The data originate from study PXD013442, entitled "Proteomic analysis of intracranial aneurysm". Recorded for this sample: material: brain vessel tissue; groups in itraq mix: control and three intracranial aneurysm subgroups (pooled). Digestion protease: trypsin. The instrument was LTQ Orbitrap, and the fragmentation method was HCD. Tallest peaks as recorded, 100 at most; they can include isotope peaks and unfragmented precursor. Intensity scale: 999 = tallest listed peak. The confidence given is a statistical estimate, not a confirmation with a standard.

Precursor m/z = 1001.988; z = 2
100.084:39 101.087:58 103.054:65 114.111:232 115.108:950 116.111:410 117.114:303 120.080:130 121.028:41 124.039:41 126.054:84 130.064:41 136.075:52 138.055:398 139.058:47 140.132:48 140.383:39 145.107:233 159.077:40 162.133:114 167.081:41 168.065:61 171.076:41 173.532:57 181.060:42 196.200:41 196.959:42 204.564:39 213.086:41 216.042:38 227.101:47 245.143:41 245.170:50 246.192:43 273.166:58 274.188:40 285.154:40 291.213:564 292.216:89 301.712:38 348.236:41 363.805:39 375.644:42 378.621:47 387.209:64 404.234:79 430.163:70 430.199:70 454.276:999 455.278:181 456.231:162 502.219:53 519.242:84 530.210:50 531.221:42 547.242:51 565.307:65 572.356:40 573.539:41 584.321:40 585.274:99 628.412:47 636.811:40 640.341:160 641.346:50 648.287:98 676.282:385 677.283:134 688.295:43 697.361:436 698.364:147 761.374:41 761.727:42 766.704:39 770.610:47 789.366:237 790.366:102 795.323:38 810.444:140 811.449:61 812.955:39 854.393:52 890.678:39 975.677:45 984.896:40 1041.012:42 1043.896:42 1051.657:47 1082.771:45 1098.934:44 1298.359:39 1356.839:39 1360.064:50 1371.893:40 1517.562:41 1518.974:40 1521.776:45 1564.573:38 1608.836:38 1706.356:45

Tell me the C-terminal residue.
Lysine, i.e. K.

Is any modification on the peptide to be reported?
Yes. To be listed: an iTRAQ 4-plex tag on the N-terminus, carbamidomethylation on C3, carbamidomethylation on E11 and an iTRAQ 4-plex tag on K13.

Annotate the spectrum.
454.276 -> y2, 115.108 -> reporter ion, 291.213 -> y1, 697.361 -> y4, 116.111 -> reporter ion, 676.282 -> b4, 117.114 -> reporter ion, 789.366 -> b5, 145.107 -> whole tag, 114.111 -> reporter ion, 455.278 -> y2+i, 640.341 -> y3, 698.364 -> y4+i, 810.444 -> y5, 677.283 -> b4+i, 120.080 -> imm(F), 790.366 -> b5+i, 648.287 -> a4, 292.216 -> y1+i, 519.242 -> a3, 387.209 -> b2, 811.449 -> y5+i, 273.166 -> b1, 136.075 -> imm(Y), 547.242 -> b3, 245.170 -> a1, 530.210 -> b3-17, 641.346 -> y3+i, 761.374 -> a5, 274.188 -> y1-17

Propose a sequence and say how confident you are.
{"(itraq4)-QNC(cam)ELFEQLGE(cam)YK(itraq4)": 0.90}

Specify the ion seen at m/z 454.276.
The ion observed at m/z 454.276 is y2. It represents the last 2 residues (YK), charge 1+.

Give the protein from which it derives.
Albumin (ALB, P02768), residues 414 to 426.

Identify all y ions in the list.
y1, y2, y3, y4 and y5.